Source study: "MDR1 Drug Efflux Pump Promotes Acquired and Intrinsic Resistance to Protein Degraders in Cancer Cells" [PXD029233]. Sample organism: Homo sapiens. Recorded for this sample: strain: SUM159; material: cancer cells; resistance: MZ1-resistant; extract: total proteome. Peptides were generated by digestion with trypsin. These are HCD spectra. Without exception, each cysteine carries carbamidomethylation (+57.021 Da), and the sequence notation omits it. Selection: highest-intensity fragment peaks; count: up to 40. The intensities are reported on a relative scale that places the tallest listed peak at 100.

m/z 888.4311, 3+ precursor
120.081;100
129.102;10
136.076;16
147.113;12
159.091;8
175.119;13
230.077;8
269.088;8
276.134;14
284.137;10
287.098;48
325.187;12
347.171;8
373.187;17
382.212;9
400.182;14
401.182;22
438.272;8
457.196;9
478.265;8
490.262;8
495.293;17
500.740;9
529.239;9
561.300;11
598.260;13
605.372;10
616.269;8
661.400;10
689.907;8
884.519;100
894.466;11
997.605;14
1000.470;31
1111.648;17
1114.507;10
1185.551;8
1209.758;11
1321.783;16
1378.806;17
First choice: (-17.03)-QAAFQSLGPFISTFANPSSSGQYFK
Confidence: fairly high, 90%
Runners-up: none
Mods: cyclisation to pyroglutamate on the N-terminus
Theoretical neutral mass: 2662.2704 Da
Share of listed intensity explained: 42%
Bonds covered: 7 of 24
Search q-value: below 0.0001
Taxon: Homo sapiens
Neutral mass: 2662.271 Da
Order not shown by the fragments: Q1-F4, L7-F14, P17-F24
What each peak is: 147.11 is y1, 1000.47 is y9, 500.74 is y9^2, 1114.51 is y10, 1185.55 is y11, 401.18 is b4, 529.24 is b5, 616.27 is b6, 129.10 is y1-H2O, 400.18 is y7-NH3^2, 598.26 is b6-H2O, 373.19 is a4, 347.17 is internal-AFQ, 120.08 is Imm-F, 136.08 is Imm-Y